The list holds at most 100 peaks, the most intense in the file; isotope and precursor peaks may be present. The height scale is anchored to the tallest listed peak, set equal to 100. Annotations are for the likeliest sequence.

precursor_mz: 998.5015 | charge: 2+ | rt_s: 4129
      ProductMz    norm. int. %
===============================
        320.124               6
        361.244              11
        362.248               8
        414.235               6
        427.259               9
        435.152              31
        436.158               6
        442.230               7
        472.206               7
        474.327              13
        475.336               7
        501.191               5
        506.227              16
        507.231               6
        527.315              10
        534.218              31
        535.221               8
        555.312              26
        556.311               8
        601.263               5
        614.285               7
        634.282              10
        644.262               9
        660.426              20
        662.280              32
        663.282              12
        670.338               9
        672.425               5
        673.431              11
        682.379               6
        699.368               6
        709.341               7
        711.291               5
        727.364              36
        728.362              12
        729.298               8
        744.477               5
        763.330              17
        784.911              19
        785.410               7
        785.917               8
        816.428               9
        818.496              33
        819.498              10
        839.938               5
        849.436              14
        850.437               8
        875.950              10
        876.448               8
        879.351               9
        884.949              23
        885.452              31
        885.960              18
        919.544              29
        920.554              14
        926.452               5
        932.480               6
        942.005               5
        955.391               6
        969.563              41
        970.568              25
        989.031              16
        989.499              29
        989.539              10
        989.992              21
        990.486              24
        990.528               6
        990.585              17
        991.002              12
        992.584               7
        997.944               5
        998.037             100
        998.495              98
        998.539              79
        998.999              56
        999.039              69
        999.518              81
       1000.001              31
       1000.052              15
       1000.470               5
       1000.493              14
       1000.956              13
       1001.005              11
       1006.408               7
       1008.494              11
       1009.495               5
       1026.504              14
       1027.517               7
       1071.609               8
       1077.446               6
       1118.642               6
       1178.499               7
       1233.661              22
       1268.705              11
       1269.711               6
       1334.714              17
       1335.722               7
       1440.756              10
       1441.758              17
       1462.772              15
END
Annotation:
| m/z | ion |
|---|---|
| 361.244 | y3 +TIK |
| 474.327 | y4 +L |
| 660.426 | y6 +SV |
| 818.496 | y8 +GT |
| 919.544 | y9 +T |
| 990.585 | y10 +A |
| 1118.642 | y11 +Q |
| 1233.661 | y12 +D |
| 1334.714 | y13 +T |
| 1462.772 | y14 +Q |
| 320.124 | b3 +DGF |
| 435.152 | b4 +D |
| 534.218 | b5 +V |
| 662.280 | b6 +Q |
| 763.330 | b7 +T |
| 1006.408 | b9 +DQ |
| 1077.446 | b10 +A |
| 1178.499 | b11 +T |
| 932.480 | y18-NH3²⁺ |
| 644.262 | b6-H2O |
| 506.227 | a5 |
| 634.282 | a6 |
| 989.499 | prec-H2O²⁺ |
| 998.495 | prec²⁺ |
| 436.158 | b4 iso1 |
| 507.231 | a5 iso1 |
| 535.221 | b5 iso1 |
| 663.282 | b6 iso1 |
| 819.498 | y8 iso1 |
| 920.554 | y9 iso1 |
| 989.992 | prec-H2O²⁺ iso1 |
| 990.486 | prec-H2O²⁺ iso2 |
| 998.999 | prec²⁺ iso1 |
| 1335.722 | y13 iso1 |
Assignment: DGFDVQTDQATGTSVLTIK (high, 99%)
Formula: C85H138N22O33 | Calculated monoisotopic mass: 1994.9797 Da | Precursor mass error: +4.4 ppm | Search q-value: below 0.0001 | Order taken from the database: D1-F3, G12-T13, S14-V15, T17-K19

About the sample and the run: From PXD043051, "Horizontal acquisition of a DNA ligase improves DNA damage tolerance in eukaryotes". Biological source: Adineta vaga. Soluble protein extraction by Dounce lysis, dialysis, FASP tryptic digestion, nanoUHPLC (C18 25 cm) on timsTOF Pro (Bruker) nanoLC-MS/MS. The sample: material: whole animal soluble protein extract. Enzyme used for proteolysis: trypsin. Tandem mass spectra were obtained on timsTOF Pro.